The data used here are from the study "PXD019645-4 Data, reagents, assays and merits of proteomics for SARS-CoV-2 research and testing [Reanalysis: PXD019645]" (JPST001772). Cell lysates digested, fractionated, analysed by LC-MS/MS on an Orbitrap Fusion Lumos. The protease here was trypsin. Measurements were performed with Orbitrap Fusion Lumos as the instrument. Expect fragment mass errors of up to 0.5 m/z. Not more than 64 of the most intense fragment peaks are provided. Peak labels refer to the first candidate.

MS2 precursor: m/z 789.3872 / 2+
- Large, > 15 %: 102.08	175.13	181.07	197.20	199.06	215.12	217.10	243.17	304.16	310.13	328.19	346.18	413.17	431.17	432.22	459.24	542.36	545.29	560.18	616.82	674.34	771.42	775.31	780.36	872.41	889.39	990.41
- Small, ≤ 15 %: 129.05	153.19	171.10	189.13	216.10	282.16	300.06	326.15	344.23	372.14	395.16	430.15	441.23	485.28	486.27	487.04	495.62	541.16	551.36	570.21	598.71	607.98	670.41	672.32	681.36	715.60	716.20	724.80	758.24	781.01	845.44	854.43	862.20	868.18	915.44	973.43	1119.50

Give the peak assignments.
mz,ion
175.13,y1
304.16,y2
432.22,y3
545.29,y4
674.34,y5
775.31,y6
889.39,y7
990.41,y8
1119.50,y9
616.82,y10++
681.36,y11++
724.80,y12++
217.10,b2
346.18,b3
459.24,b4
872.41,y7-NH3
973.43,y8-NH3
551.36,y9-H2O++
607.98,y10-H2O++
199.06,b2-H2O
441.23,b4-H2O
570.21,b5-H2O
102.08,a1
189.13,a2
431.17,a4
560.18,a5
780.36,prec-H2O++

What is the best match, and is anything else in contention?
ESEIETNTELKER - confident

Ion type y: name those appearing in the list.
y1, y2, y3, y4, y5, y6, y7, y8, y9, y10, y11 and y12.